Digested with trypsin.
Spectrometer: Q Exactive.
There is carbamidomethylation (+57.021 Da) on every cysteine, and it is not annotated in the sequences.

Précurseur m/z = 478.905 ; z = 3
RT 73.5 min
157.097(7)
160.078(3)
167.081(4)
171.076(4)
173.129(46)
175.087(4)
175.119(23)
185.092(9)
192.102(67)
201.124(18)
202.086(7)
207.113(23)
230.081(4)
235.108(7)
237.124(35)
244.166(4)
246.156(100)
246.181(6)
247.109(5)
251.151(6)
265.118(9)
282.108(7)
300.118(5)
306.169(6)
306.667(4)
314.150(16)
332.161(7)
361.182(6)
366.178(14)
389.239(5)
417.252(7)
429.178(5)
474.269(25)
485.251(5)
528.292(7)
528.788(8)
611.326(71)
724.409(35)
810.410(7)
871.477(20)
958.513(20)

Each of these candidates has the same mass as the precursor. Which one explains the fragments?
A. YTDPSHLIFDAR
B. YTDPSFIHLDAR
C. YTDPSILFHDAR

B, i.e. YTDPSFIHLDAR. b and y ions with a match: 7 for A, 11 for B and 7 for C.

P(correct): 99%
Matched peaks: 157.097 [int PS-CO]; 167.081 [int PS-H2O]; 175.119 [y1+]; 185.092 [int PS]; 207.113 [int SF-CO]; 235.108 [int SF]; 237.124 [a2+]; 246.156 [y2+]; 247.109 [b2-H2O+]; 251.151 [int IH]; 265.118 [b2+]; 282.108 [int DPS-H2O]; 300.118 [int DPS]; 306.169 [y5++]; 314.150 [int PSF-H2O]; 332.161 [int PSF]; 361.182 [y3+]; 366.178 [int HLD]; 474.269 [y4+]; 485.251 [int SFIH]; 528.292 [y9++]; 611.326 [y5+]; 724.409 [y6+]; 871.477 [y7+]; 958.513 [y8+]